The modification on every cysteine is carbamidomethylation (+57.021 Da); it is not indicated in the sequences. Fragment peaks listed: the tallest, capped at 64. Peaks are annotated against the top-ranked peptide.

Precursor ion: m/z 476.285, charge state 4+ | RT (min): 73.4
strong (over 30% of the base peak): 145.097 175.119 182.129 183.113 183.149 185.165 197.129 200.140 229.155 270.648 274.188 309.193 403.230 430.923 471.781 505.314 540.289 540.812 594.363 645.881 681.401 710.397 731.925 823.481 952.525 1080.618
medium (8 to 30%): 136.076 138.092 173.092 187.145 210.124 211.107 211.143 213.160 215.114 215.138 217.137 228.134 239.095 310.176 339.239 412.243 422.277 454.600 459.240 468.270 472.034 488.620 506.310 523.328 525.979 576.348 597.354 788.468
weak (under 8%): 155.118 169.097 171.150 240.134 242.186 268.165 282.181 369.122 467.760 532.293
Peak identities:
  175.119 y1
  274.188 y2
  403.230 y3
  540.289 y4
  270.648 y4²⁺
  710.397 y6
  823.481 y7
  412.243 y7²⁺
  952.525 y8
  1080.618 y9
  540.812 y9²⁺
  597.354 y10²⁺
  645.881 y11²⁺
  430.923 y11³⁺
  681.401 y12²⁺
  454.600 y12³⁺
  731.925 y13²⁺
  788.468 y14²⁺
  525.979 y14³⁺
  228.134 b2
  467.760 y8-H2O²⁺
  532.293 y9-NH3²⁺
  210.124 b2-H2O
  211.107 b2-NH3
  309.193 b3-H2O
  310.176 b3-NH3
  422.277 b4-H2O
  523.328 b5-H2O
  594.363 b6-H2O
  200.140 a2
  471.781 p-H2O⁴⁺
  472.034 p-NH3⁴⁺
  145.097 internal TA-CO
  169.097 internal AP
  173.092 internal TA
  183.149 internal PI-CO
  185.165 internal VL-CO
  187.145 internal LT-CO
  197.129 internal LT-H2O
  211.143 internal PI
  213.160 internal VL
  215.138 internal LT
  242.186 internal IK
  282.181 internal API
  339.239 internal PIK
Proposed sequence: QVVLTAPIKELGLHEVR 0.99
Chemical formula: C86H148N24O24
Backbone bonds with an ion: 14 of 16
Protein's organism: Paracoccus denitrificans
Neutral mass: 1901.111 Da
Order taken from the database: Q1-V2, G12-L13

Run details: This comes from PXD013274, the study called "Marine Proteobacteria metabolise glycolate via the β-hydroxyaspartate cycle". The sample material stems from Paracoccus denitrificans PD1222. Digested with trypsin. Data were collected on Q Exactive.